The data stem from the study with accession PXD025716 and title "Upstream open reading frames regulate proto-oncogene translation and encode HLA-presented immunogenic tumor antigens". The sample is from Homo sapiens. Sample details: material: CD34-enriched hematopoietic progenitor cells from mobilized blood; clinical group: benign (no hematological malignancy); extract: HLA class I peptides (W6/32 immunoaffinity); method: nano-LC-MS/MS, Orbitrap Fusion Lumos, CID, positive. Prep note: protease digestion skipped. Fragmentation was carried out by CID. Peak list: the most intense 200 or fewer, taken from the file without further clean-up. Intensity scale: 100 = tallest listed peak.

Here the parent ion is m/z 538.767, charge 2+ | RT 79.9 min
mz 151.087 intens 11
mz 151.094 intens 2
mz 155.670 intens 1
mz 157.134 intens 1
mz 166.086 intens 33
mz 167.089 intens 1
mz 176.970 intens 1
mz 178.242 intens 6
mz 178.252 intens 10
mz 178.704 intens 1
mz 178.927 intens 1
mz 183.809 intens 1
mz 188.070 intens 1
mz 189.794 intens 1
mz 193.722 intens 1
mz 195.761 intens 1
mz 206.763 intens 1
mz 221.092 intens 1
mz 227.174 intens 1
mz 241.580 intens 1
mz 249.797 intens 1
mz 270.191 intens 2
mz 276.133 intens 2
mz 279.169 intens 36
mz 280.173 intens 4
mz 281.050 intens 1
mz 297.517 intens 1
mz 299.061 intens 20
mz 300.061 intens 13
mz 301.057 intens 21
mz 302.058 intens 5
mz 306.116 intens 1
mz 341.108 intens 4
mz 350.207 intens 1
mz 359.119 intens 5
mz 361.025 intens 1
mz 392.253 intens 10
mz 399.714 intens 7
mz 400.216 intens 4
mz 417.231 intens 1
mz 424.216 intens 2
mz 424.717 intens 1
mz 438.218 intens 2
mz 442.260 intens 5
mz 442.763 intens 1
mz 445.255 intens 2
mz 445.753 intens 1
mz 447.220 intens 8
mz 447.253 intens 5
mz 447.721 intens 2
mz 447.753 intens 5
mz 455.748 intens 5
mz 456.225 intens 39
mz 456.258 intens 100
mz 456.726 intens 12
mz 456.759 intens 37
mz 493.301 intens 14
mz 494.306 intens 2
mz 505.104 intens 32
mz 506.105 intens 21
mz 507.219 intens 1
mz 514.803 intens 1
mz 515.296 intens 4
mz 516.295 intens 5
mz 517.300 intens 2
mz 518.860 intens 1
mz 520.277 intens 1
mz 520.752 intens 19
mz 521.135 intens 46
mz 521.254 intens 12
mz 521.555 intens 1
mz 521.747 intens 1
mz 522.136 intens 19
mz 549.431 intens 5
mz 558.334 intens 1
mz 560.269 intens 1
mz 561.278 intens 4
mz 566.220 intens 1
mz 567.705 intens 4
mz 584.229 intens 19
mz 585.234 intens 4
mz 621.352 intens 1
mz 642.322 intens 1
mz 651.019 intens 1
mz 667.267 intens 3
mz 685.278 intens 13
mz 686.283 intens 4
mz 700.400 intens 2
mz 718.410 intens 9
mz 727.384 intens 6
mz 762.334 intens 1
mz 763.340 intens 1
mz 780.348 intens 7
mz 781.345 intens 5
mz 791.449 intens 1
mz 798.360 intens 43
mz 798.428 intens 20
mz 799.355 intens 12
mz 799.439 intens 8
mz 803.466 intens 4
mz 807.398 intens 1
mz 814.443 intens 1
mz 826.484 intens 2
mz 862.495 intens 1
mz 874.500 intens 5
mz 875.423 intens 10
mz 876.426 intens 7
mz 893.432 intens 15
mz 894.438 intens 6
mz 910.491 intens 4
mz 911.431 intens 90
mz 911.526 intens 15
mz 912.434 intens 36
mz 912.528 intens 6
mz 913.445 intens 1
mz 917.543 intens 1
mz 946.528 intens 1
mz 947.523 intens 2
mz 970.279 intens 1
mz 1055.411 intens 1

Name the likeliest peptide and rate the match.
{"EDNPQTLLF": "very strong"}

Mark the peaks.
y1 +F 166.086; y2 +L 279.169; y3 +L 392.253; y4 +T 493.301; y6 +PQ 718.410; b3 +EDN 359.119; b5 +PQ 584.229; b6 +T 685.278; b7 +L 798.360; y6-H2O 700.400; y7-H2O 814.443; b3-H2O 341.108; b5-H2O 566.220; b6-H2O 667.267; b7-H2O 780.348; b8-H2O 893.432; y1 iso1 167.089; y2 iso1 280.173; y4 iso1 494.306; b5 iso1 585.234; b6 iso1 686.283; b7-H2O iso1 781.345; b8-H2O iso1 894.438

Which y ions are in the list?
y1, y2, y3, y4 and y6.

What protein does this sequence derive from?
ATP-dependent RNA helicase DDX50 (DDX50, Q9BQ39), residues 317 to 325; it is shared, with other genes numbering 1.